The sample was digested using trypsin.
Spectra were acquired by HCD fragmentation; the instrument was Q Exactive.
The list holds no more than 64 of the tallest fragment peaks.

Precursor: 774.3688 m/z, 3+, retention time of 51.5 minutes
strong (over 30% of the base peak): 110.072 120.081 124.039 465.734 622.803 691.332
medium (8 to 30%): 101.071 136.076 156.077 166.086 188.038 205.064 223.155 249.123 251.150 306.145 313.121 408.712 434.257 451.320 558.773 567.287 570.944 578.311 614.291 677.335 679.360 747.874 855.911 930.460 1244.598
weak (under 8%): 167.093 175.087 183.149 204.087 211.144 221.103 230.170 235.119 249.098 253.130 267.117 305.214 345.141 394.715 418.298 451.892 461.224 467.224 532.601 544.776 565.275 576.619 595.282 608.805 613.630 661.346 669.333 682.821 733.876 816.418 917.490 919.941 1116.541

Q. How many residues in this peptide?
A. Residues: 17.

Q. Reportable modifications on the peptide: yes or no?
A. Yes, the peptide carries a TMTpro tag on the N-terminus and oxidation on M16.

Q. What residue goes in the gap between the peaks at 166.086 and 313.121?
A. A residue mass of 147.035, that of methionine (M) with oxidation, matches the observed gap of 147.035.

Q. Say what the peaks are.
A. imm(Q) 101.071, imm(H) 110.072, imm(F) 120.081, y1 166.086, int. GM(+15.99) 205.064, int. HI-CO 223.155, y2-CH4SO 249.123, int. HI 251.150, whole tag 305.214, y3-CH4SO 306.145, y2 313.121, int. TDQ 345.141, b5^2 408.712, b1 434.257, b6^2 465.734, int. HITD 467.224, b7^2 558.773, b3 578.311, b8-NH3^2 614.291, b8^2 622.803, b4-H2O 661.346, b4 679.360, b9-NH3^2 682.821, b9^2 691.332, b10^2 747.874, b5 816.418, b12^2 855.911, b13^2 919.941, b6 930.460, b7 1116.541, b8 1244.598

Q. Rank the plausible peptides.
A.
1. (+304.21)-EGSTHNWQHITDQIGM(+15.99)F	0.99

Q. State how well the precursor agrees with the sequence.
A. Taking 774.3695 as the calculated m/z, the error equals -0.9 ppm.

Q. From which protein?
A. Aspartate aminotransferase, mitochondrial (GOT2, P00505), residues 365 to 381.

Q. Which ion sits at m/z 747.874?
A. The signal at m/z 747.874 is annotated b10^2: the first 10 residues (EGSTHNWQHI), charge 2+.